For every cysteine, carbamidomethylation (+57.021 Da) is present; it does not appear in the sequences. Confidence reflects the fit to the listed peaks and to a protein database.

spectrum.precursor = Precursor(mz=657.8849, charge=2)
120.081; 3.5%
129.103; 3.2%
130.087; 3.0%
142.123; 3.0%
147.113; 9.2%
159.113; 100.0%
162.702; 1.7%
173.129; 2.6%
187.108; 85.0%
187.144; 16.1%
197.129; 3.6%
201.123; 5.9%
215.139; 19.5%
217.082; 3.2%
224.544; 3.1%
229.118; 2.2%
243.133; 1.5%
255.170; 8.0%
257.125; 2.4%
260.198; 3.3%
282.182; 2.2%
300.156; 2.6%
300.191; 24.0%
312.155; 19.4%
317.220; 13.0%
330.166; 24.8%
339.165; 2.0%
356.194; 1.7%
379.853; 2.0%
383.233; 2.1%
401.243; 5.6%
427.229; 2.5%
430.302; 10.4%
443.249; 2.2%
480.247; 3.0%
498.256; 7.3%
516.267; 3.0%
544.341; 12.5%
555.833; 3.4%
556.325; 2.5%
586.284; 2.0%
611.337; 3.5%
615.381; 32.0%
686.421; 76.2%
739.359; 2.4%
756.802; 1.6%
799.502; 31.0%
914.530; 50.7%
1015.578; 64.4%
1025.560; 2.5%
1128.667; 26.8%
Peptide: SVLTDIAANLGIK - almost certain, 99%
Intensity explained: 94%
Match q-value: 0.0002
Residues whose order the peaks leave open: S1-V2
Fragment assignments:
m/z 129.103: y1-H2O
m/z 130.087: y1-NH3
m/z 147.113: y1
m/z 159.113: a2
m/z 187.108: b2
m/z 187.144: internal LT-CO
m/z 197.129: internal LT-H2O
m/z 201.123: internal DI-CO
m/z 215.139: internal LT
m/z 217.082: internal TD
m/z 229.118: internal DI
m/z 257.125: internal AAN
m/z 260.198: y2
m/z 282.182: b3-H2O
m/z 300.156: internal DIA
m/z 300.191: b3
m/z 312.155: internal LTD-H2O
m/z 317.220: y3
m/z 330.166: internal LTD
m/z 356.194: internal ANLG
m/z 383.233: b4-H2O
m/z 401.243: b4
m/z 430.302: y4
m/z 443.249: internal LTDI
m/z 498.256: b5-H2O
m/z 516.267: b5
m/z 544.341: y5
m/z 555.833: y11-H2O(2+)
m/z 556.325: y11-NH3(2+)
m/z 611.337: b6-H2O
m/z 615.381: y6
m/z 686.421: y7
m/z 799.502: y8
m/z 914.530: y9
m/z 1015.578: y10
m/z 1128.667: y11

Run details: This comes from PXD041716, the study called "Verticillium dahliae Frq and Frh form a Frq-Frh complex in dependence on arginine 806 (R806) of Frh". The specimen is from Verticillium dahliae JR2. Sample conditions: strain: JR2; material: mycelium; medium: simulated xylem medium; time: 2 days; extract: GFP pull-down eluate. Digest: trypsin. Source instrument: Q Exactive HF. Charge deconvolution was applied to those fragments whose charge was readable.